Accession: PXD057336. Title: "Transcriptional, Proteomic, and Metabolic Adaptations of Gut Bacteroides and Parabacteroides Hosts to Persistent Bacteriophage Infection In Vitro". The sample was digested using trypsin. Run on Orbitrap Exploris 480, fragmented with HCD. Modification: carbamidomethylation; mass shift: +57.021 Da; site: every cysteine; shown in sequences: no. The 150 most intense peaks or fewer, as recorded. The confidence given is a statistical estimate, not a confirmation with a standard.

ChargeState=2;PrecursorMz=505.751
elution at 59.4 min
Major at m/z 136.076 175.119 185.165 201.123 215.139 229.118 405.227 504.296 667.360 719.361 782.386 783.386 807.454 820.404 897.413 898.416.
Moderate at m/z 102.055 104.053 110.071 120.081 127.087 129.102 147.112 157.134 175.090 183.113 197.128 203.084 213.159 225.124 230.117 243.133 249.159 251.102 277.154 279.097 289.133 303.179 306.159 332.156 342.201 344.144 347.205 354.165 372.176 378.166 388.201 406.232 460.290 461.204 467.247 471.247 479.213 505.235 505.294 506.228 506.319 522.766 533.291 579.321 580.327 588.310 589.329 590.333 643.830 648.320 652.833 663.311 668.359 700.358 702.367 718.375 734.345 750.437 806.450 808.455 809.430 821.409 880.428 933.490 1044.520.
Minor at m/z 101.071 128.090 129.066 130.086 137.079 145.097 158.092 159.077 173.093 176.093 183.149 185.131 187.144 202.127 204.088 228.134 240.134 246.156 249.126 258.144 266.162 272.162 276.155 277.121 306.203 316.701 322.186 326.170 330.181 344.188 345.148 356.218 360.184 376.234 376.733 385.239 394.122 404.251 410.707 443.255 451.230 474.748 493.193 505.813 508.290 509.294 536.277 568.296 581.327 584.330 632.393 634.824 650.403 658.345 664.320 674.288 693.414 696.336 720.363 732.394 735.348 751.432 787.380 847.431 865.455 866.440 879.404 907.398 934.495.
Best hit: LDDYVVMR
Confidence: high, 99%
Alternatives: none
Mods: none | Molecular formula: C44H71N11O14S | Explained intensity: 36% | Bonds covered: 6 of 7 | Measured neutral mass: 1009.487 Da
Annotation:
  175.119 y1
  306.159 y2
  405.227 y3
  667.360 y5
  782.386 y6
  897.413 y7
  229.118 b2
  344.144 b3
  158.092 y1-17
  289.133 y2-17
  388.201 y3-17
  879.404 y7-18
  201.123 a2
  378.166 internal DYV
  394.122 internal DDY
  493.193 internal DDYV
  104.053 M immonium
  136.076 Y immonium
  137.079 Y immonium 13C
  202.127 a2 13C
  345.148 b3 13C
  406.232 y3 13C
  668.359 y5 13C
  783.386 y6 13C
  898.416 y7 13C
Likely co-fragmented peptide: IVELELTADEKEK, charge 3, m/z 506.27; its peaks: y1 147.112, b2 213.159, y2 276.155, b3 342.201, y3 404.251, y4 533.291, b5 584.330, y5 648.320, y6 719.361, y7 820.404, y8 933.490